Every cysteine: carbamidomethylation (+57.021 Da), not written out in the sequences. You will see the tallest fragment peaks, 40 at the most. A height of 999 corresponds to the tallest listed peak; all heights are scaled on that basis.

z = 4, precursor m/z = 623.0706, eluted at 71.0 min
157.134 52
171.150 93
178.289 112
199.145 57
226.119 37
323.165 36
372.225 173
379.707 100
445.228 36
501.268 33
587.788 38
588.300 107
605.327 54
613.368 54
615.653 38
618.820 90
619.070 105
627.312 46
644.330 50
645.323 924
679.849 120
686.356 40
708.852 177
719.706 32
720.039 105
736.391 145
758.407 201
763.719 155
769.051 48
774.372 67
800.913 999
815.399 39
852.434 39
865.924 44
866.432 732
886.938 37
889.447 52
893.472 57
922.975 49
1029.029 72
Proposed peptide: ALPEWHRPEELLEMLGSEPQK (confidence 0.90)
Modifications: none
Elemental formula: C111H173N29O34S
Monoisotopic mass: 2488.2420 Da
Precursor error: +4.5 ppm
Cleavages seen: 9 of 20
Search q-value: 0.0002
Taxon: Escherichia coli
Matched peaks:
157.134 52 a2
171.150 93 ?
178.289 112 ?
199.145 57 ?
226.119 37 int. PQ
323.165 36 y6++
372.225 173 y3
379.707 100 y7++
445.228 36 y8++
501.268 33 y4
587.788 38 ?
588.300 107 y5
605.327 54 ?
613.368 54 ?
615.653 38 b15+++
618.820 90 p-NH3++++
619.070 105 p-NH3++++ isotope
627.312 46 y6-H2O
644.330 50 ?
645.323 924 y6
679.849 120 b11++
686.356 40 ?
708.852 177 ?
719.706 32 ?
720.039 105 ?
736.391 145 b12++
758.407 201 y7
763.719 155 ?
769.051 48 y19+++
774.372 67 ?
800.913 999 b13++
815.399 39 ?
852.434 39 ?
865.924 44 ?
866.432 732 b14++
886.938 37 ?
889.447 52 y8
893.472 57 ?
922.975 49 b15++
1029.029 72 ?

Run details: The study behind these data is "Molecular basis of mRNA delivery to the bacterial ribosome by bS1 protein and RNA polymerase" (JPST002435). Species of origin: Escherichia coli. Sample conditions: fraction: peptide SEC fraction 8. Proteolysis was carried out with trypsin. Which instrument and fragmentation? Orbitrap Fusion Lumos and HCD.